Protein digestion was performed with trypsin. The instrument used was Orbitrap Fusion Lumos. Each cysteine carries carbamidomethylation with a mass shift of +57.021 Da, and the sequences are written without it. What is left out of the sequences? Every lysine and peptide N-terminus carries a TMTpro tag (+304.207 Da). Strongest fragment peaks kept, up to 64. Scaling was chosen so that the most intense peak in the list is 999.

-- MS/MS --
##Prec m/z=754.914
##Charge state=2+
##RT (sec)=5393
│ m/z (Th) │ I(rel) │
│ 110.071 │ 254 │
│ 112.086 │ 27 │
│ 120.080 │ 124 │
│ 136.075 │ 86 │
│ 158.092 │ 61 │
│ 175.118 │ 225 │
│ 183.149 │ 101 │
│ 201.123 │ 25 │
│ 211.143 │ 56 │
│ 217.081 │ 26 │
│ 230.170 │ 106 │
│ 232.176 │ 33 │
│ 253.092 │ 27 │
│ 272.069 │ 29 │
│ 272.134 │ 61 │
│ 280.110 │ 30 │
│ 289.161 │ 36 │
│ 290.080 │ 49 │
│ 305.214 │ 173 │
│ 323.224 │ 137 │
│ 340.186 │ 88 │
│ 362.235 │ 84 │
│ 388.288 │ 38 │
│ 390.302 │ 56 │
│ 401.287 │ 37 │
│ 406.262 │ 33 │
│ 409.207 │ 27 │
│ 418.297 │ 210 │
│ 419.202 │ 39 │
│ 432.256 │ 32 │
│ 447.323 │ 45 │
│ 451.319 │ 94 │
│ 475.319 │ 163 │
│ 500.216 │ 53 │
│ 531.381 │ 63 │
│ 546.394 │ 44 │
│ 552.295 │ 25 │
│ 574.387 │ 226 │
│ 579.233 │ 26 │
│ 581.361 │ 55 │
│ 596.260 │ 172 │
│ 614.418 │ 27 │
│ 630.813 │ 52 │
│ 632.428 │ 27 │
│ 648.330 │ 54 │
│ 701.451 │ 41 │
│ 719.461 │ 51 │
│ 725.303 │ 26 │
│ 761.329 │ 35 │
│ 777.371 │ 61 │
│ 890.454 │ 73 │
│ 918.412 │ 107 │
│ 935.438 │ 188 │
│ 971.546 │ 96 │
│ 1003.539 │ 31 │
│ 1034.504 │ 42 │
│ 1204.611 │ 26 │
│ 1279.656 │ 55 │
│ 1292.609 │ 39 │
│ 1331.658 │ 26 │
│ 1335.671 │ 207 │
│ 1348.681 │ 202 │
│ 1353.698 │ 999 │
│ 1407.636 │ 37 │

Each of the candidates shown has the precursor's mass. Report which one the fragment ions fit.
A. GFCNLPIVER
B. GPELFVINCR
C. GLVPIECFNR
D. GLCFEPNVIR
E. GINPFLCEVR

Best fit: C

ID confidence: confident, 99%
Ion assignments: R-NH3 immonium 112.086; F immonium 120.080; y1-NH3 158.092; y1 175.118; y2-NH3 272.134; y2 289.161; tag ion 305.214; internal PIE 340.186; b1 362.235; y3-NH3 419.202; a2 447.323; b2 475.319; internal PIEC 500.216; a3 546.394; b3 574.387; y4-NH3 579.233; y4 596.260; y5 725.303; internal PIECFN 761.329; y7-NH3 918.412; y7 935.438; y8 1034.504